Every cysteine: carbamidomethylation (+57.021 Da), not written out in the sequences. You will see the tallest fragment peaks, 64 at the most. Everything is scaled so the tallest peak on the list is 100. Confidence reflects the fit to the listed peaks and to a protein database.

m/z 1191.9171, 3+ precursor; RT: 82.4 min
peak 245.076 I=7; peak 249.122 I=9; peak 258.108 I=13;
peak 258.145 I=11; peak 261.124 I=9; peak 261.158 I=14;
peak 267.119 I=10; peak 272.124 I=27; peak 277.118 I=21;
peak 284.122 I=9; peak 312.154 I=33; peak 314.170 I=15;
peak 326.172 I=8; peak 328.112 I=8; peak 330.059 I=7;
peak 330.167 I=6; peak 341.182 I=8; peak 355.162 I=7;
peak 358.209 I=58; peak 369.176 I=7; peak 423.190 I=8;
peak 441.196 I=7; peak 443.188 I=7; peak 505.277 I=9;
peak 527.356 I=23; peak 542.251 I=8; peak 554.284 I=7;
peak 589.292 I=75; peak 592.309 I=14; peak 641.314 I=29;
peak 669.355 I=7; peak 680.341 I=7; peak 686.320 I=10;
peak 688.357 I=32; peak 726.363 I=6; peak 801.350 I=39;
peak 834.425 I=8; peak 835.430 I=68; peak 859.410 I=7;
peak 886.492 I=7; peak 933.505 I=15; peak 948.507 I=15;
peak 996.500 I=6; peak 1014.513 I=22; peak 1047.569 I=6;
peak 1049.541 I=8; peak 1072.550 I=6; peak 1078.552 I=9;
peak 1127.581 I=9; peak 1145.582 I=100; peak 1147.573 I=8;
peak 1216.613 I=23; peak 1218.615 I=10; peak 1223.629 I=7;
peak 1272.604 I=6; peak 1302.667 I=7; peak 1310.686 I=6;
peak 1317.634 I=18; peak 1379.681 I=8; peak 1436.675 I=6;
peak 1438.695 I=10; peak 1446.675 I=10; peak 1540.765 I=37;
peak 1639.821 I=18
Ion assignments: 258.145 = int GVT, 261.158 = y2, 284.122 = int APD, 312.154 = int PDV, 328.112 = b3-18, 330.167 = int SEL, 341.182 = y3-17, 358.209 = y3, 441.196 = b4-18, 505.277 = y4, 554.284 = int PDVLE, 592.309 = y5, 641.314 = int PDVLES, 933.505 = y8, 1127.581 = y10-18, 1145.582 = y10, 1216.613 = y11, 1379.681 = y12
Candidate sequences:
#1 ESELEGVTLLGNQGTNYLFEYAPDVLESFPNK [highly likely, 90%]
Calculated mass: 3572.7199 Da; Mass error: +2.7 ppm; Order not shown by the fragments: E1-E20, P23-D24, V25-E27, N31-K32

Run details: Sample conditions: organism: Bacillus sp. Proteins were digested with trypsin.